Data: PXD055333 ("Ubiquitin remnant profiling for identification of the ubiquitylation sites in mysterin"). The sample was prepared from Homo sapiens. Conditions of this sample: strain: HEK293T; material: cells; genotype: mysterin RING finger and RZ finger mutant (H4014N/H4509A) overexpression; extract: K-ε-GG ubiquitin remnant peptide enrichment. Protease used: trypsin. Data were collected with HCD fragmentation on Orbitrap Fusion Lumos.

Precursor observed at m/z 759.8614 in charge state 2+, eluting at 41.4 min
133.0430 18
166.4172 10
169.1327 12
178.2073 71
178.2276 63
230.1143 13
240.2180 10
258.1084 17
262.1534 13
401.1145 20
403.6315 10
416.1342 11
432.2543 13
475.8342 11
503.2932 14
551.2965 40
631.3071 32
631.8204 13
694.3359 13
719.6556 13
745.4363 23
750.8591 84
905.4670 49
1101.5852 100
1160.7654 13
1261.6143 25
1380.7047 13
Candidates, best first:
1. QEC[+57.0215]PVC[+57.0215]K[+114.0429]AGISR [near certain, 99%]
Monoisotopic mass: 1517.7079 Da | Share of listed intensity explained: 64% | Bonds covered: 7 of 11 | Organism: Homo sapiens | Precursor neutral mass: 1517.708 Da
Fragment assignments: y9 = 1101.5852, precursor-H2O 2+ = 750.8591, y7 = 905.4670, y9 2+ = 551.2965, y10 2+ = 631.3071, y10 = 1261.6143, y6 = 745.4363, b3-NH3 = 401.1145, C(cam) immonium = 133.0430, b2 = 258.1084, y5 = 503.2932, a2 = 230.1143, y2 = 262.1534, y4 = 432.2543